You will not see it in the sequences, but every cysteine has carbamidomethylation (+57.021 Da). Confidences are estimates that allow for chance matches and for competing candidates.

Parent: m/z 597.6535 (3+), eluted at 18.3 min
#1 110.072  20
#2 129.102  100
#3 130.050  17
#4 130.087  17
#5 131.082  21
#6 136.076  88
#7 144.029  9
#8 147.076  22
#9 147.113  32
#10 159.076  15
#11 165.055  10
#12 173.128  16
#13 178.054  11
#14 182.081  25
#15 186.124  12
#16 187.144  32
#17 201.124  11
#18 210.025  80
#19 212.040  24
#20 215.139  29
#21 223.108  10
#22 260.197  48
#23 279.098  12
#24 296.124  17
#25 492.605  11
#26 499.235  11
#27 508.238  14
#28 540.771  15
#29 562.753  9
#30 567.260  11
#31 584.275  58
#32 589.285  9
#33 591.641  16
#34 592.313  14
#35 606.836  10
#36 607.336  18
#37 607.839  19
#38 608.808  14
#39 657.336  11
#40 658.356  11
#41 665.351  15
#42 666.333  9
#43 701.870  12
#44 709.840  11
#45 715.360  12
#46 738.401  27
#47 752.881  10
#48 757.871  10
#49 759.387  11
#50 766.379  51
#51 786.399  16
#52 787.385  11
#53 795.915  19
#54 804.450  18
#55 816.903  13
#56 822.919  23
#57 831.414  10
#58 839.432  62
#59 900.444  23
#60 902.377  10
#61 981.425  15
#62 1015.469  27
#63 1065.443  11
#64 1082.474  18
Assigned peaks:
* 147.113 = y(1)
* 260.197 = y(2)
* 804.450 = y(7)
* 738.401 = y(12)^2+
* 492.605 = y(12)^3+
* 795.915 = y(13)^2+
* 839.432 = y(14)^2+
* 201.124 = b(2)
* 666.333 = b(11)^2+
* 766.379 = b(13)^2+
* 822.919 = b(14)^2+
* 129.102 = y(1)-H2O
* 130.087 = y(1)-NH3
* 657.336 = b(11)-H2O^2+
* 757.871 = b(13)-NH3^2+
* 173.128 = a(2)
* 591.641 = prec-H2O^3+
Suggested sequence: ISDIRNCKSKEAEIK
Probability: 99%
Elemental formula: C74H131N23O26S
Monoisotopic mass: 1789.9356 Da
Matched intensity: 35%
Backbone bonds with an ion: 7 of 14
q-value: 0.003
Order not shown by the fragments: I4-K8, S9-E11, A12-E13

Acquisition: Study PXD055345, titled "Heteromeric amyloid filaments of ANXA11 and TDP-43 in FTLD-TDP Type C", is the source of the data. The sample material stems from Homo sapiens. Sample details: material: prefrontal cortex, sarkosyl-insoluble filament extract; clinical group: FTLD-TDP type C; extract: sarkosyl-insoluble, chymotrypsin digest; fraction: 1. The protease here was chymotrypsin. Fragmentation was carried out by HCD, with Q Exactive Plus as the instrument.